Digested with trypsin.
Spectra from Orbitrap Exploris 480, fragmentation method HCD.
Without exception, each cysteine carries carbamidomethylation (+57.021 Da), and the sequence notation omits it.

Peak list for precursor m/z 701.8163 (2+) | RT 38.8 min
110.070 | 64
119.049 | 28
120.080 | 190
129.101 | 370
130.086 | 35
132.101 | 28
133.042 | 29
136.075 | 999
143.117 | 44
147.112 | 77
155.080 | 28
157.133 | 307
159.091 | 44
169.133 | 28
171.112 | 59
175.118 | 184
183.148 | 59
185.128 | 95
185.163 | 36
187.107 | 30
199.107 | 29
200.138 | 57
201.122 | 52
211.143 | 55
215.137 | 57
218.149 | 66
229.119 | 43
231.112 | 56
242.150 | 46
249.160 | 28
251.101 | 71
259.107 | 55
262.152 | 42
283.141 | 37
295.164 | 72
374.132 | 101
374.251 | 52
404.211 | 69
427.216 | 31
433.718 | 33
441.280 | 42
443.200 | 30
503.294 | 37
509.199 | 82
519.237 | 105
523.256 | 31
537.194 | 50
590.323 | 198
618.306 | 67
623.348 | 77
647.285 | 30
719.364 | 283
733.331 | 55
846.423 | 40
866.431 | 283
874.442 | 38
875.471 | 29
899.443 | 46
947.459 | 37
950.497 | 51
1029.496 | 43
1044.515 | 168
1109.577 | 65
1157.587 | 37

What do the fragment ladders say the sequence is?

The neutral mass calculated from the precursor m/z 701.8163 and charge 2+ is 1401.618 Da.

y fragments, read from the C-terminus, starting with one water and one proton (19.018):
y1 175.118: +156.100 = R
y3 374.251: +199.133 = a gap consistent with A + K
y4 503.294: +129.043 = E
y5 590.323: +87.029 = S
y6 719.364: +129.041 = E
y7 866.431: +147.067 = F
y8 1029.496: +163.065 = Y
Step from the final y ion to the whole peptide (MH+): 373.13 = a gap that this step does not resolve

b ions: N-terminus first, starting mass one proton (1.007):
b2 259.107: +258.100 = maybe E + E
b3 374.132: +115.025 = D
b4 537.194: +163.062 = Y

Sequence with mass gaps: <gap 258.100>DYFESE<gap 199.133>R.

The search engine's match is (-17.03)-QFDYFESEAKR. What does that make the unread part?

(-17.03)-QF accounts for the 258.100 gap (calc. 258.100).
AK accounts for the 199.133 gap (calc. 199.132).
The whole peptide comes to 1401.620 Da, against 1401.618 measured.

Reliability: 99%
Labelled peaks: 136.075 imm(Y), 719.364 y6, 866.431 y7, 590.323 y5, 120.080 imm(F), 175.118 y1, 374.132 b3, 509.199 a4, 200.138 int AK, 231.112 a2, 259.107 b2, 374.251 y3, 537.194 b4, 1029.496 y8, 503.294 y4, 433.718 y7(2+)